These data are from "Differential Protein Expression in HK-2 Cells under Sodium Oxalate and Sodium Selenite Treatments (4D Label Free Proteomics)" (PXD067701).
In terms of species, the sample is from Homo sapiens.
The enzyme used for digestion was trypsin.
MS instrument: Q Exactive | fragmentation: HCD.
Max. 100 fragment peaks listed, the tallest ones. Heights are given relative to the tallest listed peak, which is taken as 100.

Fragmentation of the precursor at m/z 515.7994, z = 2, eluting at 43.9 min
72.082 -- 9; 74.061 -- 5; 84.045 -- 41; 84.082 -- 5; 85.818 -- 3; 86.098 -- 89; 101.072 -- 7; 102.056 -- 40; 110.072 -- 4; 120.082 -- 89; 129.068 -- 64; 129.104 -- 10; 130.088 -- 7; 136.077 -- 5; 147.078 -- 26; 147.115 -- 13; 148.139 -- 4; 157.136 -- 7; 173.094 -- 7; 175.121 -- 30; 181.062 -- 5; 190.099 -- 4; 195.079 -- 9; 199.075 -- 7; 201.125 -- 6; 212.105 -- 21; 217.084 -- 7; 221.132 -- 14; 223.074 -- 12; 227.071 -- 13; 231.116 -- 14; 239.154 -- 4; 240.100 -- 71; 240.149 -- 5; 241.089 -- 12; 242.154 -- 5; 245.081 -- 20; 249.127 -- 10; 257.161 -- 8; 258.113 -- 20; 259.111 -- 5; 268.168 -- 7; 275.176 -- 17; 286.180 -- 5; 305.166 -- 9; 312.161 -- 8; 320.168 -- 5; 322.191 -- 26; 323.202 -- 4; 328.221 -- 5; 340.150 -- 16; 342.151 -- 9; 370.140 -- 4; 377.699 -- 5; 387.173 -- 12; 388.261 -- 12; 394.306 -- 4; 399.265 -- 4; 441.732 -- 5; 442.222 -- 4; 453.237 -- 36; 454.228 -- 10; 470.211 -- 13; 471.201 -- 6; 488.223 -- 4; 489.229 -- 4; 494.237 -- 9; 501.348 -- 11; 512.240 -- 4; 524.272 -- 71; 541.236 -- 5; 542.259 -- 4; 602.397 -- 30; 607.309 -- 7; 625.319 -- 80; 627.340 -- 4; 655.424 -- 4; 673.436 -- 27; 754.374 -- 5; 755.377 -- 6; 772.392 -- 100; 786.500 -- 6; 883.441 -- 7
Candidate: EDLATLIQK, 98%
Mods: none
Precursor mass error: +13.2 ppm
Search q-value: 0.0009
Protein match: Unconventional myosin-Ib (MYO1B, O43795)
Residues: 705-713
Species: Homo sapiens
Residues whose order the peaks leave open: E1-D2
Matched peaks: 74.061 imm. T; 84.045 imm. E-H2O; 84.082 imm. K-NH3; 86.098 imm. L/I; 101.072 imm. Q; 102.056 a1; 129.104 y1-H2O; 130.088 y1-NH3; 147.115 y1; 217.084 a2; 227.071 b2-H2O; 245.081 b2; 268.168 int(LAT-H2O); 275.176 y2; 286.180 int(LAT); 388.261 y3; 399.265 int(LATL); 501.348 y4; 512.240 b5-H2O; 602.397 y5; 655.424 y6-H2O; 673.436 y6